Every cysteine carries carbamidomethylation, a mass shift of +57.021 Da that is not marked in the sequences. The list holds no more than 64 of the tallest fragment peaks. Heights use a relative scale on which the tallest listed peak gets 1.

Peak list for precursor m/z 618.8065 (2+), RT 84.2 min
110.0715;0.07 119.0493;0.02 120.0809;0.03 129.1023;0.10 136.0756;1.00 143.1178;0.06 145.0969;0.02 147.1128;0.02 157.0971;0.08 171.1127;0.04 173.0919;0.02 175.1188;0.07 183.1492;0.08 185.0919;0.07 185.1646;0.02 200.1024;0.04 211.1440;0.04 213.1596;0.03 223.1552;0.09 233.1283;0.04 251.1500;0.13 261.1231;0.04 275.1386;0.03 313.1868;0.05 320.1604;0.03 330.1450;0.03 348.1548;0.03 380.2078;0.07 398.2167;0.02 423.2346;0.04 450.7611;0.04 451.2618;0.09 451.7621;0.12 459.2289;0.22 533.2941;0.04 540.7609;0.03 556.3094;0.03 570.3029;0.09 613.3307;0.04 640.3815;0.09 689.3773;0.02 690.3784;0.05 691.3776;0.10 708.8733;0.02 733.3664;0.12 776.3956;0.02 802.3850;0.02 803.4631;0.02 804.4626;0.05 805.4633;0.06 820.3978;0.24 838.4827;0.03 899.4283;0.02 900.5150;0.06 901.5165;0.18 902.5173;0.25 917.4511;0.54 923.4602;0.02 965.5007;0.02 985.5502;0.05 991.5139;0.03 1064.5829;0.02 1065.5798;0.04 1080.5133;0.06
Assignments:
y1	175.1188
y3	423.2346
y4	570.3029
y5	733.3664
y6	820.3978
y7	917.4511
y7 2+	459.2289
y8	1080.5133
y8 2+	540.7609
b2	157.0971
b3	320.1604
y6-H2O	802.3850
a2	129.1023
PS internal	185.0919
YP-CO internal	233.1283
YP internal	261.1231
YPS-H2O internal	330.1450
YPS internal	348.1548
imm F	120.0809
imm Y	136.0756
ID: GVYPSYFTFR
How sure: secure, 99%
Modified residues: none
Formula: C61H81N13O15
Precursor error: +0.8 ppm
Explained intensity: 55%
Bonds covered: 7 of 9
Precursor neutral mass: 1235.598 Da
Stretches of unproven order: G1-V2, T8-F9

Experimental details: Sample species: Phaffia rhodozyma. Experimental condition: strain: CBS 6938; material: cells; time: 12 h culture; extract: K-ε-GG ubiquitin remnant peptide enrichment. Proteins were subjected to digestion with trypsin. Tandem mass spectra were obtained on Q Exactive HF-X by means of HCD fragmentation.